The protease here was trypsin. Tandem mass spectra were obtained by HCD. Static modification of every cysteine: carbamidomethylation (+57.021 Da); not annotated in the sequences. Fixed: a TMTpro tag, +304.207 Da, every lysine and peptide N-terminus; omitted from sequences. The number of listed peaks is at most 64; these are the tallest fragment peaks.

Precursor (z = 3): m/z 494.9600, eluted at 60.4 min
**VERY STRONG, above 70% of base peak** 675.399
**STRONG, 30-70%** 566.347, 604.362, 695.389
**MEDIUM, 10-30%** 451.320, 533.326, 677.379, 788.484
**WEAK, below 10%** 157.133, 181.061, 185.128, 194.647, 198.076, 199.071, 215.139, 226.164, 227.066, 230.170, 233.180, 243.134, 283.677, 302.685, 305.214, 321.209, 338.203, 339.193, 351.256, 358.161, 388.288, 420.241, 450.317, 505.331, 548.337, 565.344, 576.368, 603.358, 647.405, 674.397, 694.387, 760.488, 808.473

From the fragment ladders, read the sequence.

Precursor m/z 494.9600 at 3+ works out to 1481.858 Da neutral mass.

y-ion ladder, read starting at the C-terminus, from H2O plus a proton (19.018):
y1 451.320: +432.302 = K(+304.21)
y2 566.347: +115.027 = D
y3 695.389: +129.042 = E
y4 808.473: +113.084 = L/I
Difference between MH+ and the last y ion: 674.39 = an unresolved gap

b fragments, read from the N-terminus, starting with one proton (1.007):
b1 420.241: +419.234 = D with the terminal +304.21
b2 533.326: +113.085 = L/I
b3 604.362: +71.036 = A
b4 675.399: +71.037 = A
b5 788.484: +113.085 = L/I
The gap from the last b ion to the whole peptide (MH+, less water) is 676.37, which corresponds to an unresolved gap

The matched sequence, DLAALEDK, has a theoretical mass of 1481.859 Da. Note that the steps do not separate L from I.

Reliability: almost certain
Peak annotations: 451.320 -> y1 | 226.164 -> y1(2+) | 566.347 -> y2 | 283.677 -> y2(2+) | 695.389 -> y3 | 808.473 -> y4 | 420.241 -> b1 | 533.326 -> b2 | 604.362 -> b3 | 675.399 -> b4 | 788.484 -> b5 | 548.337 -> y2-H2O | 677.379 -> y3-H2O | 339.193 -> y3-H2O(2+) | 505.331 -> a2 | 576.368 -> a3 | 647.405 -> a4 | 760.488 -> a5 | 157.133 -> int LA-CO | 185.128 -> int LA | 215.139 -> int LE-CO | 243.134 -> int LE | 358.161 -> int LED | 305.214 -> tag ion